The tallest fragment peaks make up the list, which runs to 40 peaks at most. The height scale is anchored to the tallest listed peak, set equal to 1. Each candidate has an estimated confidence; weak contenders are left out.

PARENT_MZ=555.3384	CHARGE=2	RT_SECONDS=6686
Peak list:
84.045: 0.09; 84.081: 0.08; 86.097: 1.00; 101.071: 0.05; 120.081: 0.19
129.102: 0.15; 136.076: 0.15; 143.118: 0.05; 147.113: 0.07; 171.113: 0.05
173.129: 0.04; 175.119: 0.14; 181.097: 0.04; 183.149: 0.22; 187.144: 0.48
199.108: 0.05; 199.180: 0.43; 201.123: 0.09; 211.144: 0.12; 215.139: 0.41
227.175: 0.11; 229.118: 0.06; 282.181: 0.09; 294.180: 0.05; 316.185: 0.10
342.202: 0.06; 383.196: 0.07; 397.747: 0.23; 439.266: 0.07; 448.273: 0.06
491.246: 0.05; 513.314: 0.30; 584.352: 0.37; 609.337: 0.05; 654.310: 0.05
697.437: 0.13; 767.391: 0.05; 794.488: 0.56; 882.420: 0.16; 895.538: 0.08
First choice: TLTPIAPIQR
Conf.: high
Formula: C50H88N14O14 | Mass error: +1.6 ppm | Matched intensity: 70% | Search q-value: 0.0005 | Termini: one end was not made by the enzyme | Stretches of unproven order: T1-L2, P7-Q9
Matched peaks: y1 at 175.119, y4 at 513.314, y5 at 584.352, y6 at 697.437, y7 at 794.488, y7++ at 397.747, y8 at 895.538, y8++ at 448.273, b2 at 215.139, b3 at 316.185, y8-H2O++ at 439.266, a2 at 187.144, int TP-CO at 171.113, int TP-H2O at 181.097, int PI-CO at 183.149, int TP at 199.108, int PI at 211.144, int PIA at 282.181, imm(Q-NH3) at 84.045, imm(L/I) at 86.097, imm(Q) at 101.071

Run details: The analysed material came from Phormidium sp. OSCR. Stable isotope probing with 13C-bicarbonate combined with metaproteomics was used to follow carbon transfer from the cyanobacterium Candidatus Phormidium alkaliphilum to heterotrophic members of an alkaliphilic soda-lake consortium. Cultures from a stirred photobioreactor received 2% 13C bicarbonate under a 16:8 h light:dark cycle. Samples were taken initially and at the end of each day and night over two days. Conditions of this sample: material: cell pellet; treatment: 13C-bicarbonate (2% 13C); setting: stirred photobioreactor, 16:8 h light:dark. Proteolysis: trypsin. Run on Q Exactive, fragmented with HCD.